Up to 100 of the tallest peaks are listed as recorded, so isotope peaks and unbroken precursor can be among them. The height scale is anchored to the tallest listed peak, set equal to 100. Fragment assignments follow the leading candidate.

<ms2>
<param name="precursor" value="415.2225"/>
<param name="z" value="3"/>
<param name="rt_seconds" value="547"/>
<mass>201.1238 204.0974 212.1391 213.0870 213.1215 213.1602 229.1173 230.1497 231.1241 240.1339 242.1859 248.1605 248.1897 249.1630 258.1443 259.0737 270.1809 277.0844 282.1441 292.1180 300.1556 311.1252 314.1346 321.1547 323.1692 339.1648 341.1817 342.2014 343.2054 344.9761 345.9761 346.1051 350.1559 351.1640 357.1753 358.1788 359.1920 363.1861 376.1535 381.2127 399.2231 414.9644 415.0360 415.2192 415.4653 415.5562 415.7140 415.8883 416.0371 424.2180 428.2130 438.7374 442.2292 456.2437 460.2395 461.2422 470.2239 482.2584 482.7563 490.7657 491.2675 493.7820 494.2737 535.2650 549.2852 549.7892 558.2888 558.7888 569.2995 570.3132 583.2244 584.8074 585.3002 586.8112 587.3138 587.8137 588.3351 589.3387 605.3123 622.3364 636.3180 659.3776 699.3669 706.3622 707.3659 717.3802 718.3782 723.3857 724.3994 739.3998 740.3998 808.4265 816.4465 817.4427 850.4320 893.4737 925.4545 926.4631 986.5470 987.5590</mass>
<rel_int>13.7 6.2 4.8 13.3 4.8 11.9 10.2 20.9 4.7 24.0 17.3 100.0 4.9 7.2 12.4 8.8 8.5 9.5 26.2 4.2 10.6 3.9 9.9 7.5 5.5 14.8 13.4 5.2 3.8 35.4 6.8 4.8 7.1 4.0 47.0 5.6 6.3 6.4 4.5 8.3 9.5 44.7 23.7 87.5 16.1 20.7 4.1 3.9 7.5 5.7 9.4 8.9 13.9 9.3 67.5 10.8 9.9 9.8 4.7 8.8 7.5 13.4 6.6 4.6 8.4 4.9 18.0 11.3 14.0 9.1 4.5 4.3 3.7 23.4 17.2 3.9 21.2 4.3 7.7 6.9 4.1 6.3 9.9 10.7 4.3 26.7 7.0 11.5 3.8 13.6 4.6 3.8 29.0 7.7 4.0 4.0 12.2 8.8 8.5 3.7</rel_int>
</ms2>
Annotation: 248.16: y2 | 415.22: precursor 3+ | 460.24: y4 | 357.18: int. GEK(+42.01) | 816.45: y7 | 717.38: y6 | 586.81: y10 2+ | 588.34: y5 | 230.15: y2-H2O | 415.56: precursor 3+ 13C | 587.31: y10 2+ 13C | 339.16: int. GEK(+42.01)-H2O | 442.23: y4-H2O | 493.78: y8 2+ | 341.18: int. KPD | 461.24: y4 13C | 314.13: int. PDT | 699.37: y6-H2O | 470.22: int. EKPD | 399.22: int. EK(+42.01)V | 428.21: b4 | 456.24: int. GEK(+42.01)V | 986.55: y8 | 549.29: b10 2+ | 381.21: int. EK(+42.01)V-H2O | 817.44: y7 13C | 249.16: y2 13C | 718.38: y6 13C | 363.19: y3 | 359.19: y6 2+ | 358.18: int. GEK(+42.01) 13C | 549.79: b10 2+ 13C | 589.34: y5 13C | 587.81: y10 2+ 13C2 | 415.89: precursor 3+ 13C2 | 987.56: y8 13C
Ranking: {"AGEK(+42.01)VEKPDTK": 0.99}
Error: +0.1 ppm; Share of listed intensity explained: 52%; From protein: Large ribosomal subunit protein eL6 (RPL6, Q02878); Order not shown by the fragments: G2-E3

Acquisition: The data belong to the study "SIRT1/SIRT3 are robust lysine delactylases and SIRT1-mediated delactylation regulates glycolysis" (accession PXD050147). Species of origin: Homo sapiens. Sample details: strain: HepG2; material: cells; health: hepatoblastoma; genotype: wild type; extract: lysine acetylation peptide enrichment (pan anti-Kac). The enzyme used for digestion was trypsin. Instrument: Q Exactive HF (fragmentation by HCD).